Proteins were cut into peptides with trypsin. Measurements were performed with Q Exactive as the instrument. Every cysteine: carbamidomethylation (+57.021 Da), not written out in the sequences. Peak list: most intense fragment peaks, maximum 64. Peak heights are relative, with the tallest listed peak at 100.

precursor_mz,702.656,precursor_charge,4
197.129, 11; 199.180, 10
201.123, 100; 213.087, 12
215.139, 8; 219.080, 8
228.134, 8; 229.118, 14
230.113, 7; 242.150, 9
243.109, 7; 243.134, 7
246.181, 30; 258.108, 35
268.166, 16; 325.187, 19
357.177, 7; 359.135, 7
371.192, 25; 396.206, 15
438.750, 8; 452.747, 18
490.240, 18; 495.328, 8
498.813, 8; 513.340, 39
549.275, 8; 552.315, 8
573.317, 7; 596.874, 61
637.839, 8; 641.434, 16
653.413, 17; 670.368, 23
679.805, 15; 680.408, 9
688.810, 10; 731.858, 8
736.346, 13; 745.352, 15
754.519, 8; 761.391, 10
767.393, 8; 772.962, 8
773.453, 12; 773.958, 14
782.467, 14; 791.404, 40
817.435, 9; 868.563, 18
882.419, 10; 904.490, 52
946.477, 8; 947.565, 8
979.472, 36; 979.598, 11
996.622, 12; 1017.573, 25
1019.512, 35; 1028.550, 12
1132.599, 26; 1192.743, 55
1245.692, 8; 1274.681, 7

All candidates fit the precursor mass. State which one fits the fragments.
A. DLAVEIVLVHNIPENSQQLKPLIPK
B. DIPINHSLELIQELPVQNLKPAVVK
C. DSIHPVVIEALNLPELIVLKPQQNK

B: DIPINHSLELIQELPVQNLKPAVVK. Matching the b and y ions to the spectrum gives 1 for A, 14 for B and 0 for C.

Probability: 99%
Fragment annotation:
mz,ion
246.181,y2 +VK
513.340,y5 +PAV
641.434,y6 +K
754.519,y7 +L
868.563,y8 +N
996.622,y9 +Q
498.813,y9++
1192.743,y11 +PV
596.874,y11++
653.413,y12++ +L
229.118,b2 +DI
1019.512,b9
1132.599,b10 +L
1245.692,b11 +I
979.598,y9-NH3
772.962,y14-H2O++
773.453,y14-NH3++
201.123,a2
197.129,int PV
215.139,int LE-CO
228.134,int IN
230.113,int QE-CO
242.150,int IQ
243.109,int QN
243.134,int LE
258.108,int QE
268.166,int PAV
325.187,int PIN
371.192,int IQE
549.275,int PINHS
552.315,int PVQNL
680.408,int PVQNLK
773.958,y14-NH3++ 13C